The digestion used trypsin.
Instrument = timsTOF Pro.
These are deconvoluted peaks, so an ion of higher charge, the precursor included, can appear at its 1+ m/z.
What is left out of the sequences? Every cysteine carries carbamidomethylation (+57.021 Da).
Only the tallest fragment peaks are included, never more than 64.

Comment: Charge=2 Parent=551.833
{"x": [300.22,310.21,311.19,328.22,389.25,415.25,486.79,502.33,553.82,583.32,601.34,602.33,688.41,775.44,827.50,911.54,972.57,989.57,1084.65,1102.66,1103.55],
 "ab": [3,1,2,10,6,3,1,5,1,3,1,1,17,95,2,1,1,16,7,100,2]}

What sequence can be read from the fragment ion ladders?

The precursor appears at m/z 551.833 with charge 2+; its neutral mass is 1101.651 Da.

y series read C-terminus first; origin at water plus a proton (19.018):
y? 389.25: +370.23 = a stretch that the mass alone does not identify
y? 502.33: +113.08 = L/I
y? 688.41: +186.08 = W
y? 775.44: +87.03 = S
y? 989.57: +214.13 = perhaps L/I + T (order unknown)
MH+ exceeds the last y ion by 113.09, corresponding to L/I

The b ions, taken from the N-terminus, build up from a proton (1.007):
b? 328.22: +327.21 = a stretch that the mass alone does not identify
b? 415.25: +87.03 = S
b? 601.34: +186.09 = W
b? 827.50: +226.16 = a gap consistent with L/I + L/I
Last b ion to MH+ minus water: 257.15 = perhaps E + K, or R + T (order unknown)

From b 827.50, y 389.25 and the neutral mass: 113.08 = L/I

Result: L<gap 214.13>SWLL<gap 257.15>, incomplete where a mass is shown. L = Leu or Ile.

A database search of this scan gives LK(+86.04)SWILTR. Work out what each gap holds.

214.13: K(+86.04), 214.132 by calculation
257.15: TR, 257.149 by calculation
Calculated mass 1101.655 Da; observed 1101.651 Da.

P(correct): 90%
Ion assignments: [(1102.66, "prec+"), (775.44, "y6+"), (688.41, "y5+"), (989.57, "y7+"), (328.22, "b2+"), (389.25, "y3+"), (502.33, "y4+"), (583.32, "b4-H2O+"), (415.25, "b3+"), (827.50, "b6+"), (311.19, "b2-NH3+"), (601.34, "b4+")]